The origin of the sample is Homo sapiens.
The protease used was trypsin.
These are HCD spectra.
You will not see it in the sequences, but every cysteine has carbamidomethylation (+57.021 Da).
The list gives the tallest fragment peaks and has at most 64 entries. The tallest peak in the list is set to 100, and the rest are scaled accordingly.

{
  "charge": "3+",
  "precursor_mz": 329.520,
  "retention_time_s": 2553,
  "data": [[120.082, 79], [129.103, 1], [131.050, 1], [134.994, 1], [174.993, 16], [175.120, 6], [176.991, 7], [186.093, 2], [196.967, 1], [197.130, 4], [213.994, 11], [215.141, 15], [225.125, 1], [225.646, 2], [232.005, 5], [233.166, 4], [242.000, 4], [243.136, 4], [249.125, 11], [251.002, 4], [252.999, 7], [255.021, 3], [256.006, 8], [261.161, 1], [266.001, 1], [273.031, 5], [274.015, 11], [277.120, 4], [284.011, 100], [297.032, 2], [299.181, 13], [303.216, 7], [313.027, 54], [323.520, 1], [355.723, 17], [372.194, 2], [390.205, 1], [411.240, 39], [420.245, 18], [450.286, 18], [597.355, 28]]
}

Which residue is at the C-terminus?
It is arginine (R).

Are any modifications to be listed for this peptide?
No modification to report.

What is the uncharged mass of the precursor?
The calculation (m/z − 1.00728) × 3 returns 985.538 Da.

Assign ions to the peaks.
120.082 immonium F | 411.240 y6-H2O++ | 597.355 y4 | 450.286 y3 | 420.245 y6++ | 355.723 y5++ | 215.141 internal EI-CO | 299.181 y4++ | 249.125 a2 | 303.216 y2 | 175.120 y1 | 277.120 b2 | 233.166 internal IF-CO | 243.136 internal EI | 372.194 b3-H2O | 225.646 y3++ | 390.205 b3 | 261.161 internal IF | 225.125 internal EI-H2O | 323.520 prec-H2O+++

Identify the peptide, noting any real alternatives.
FEIFFKR [90%]

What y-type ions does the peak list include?
y1, y2, y3, y4, y5 and y6.

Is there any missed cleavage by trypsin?
The number of missed sites is 1: after K6.

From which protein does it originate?
Procollagen galactosyltransferase 1 (COLGALT1, Q8NBJ5), residues 440 to 446.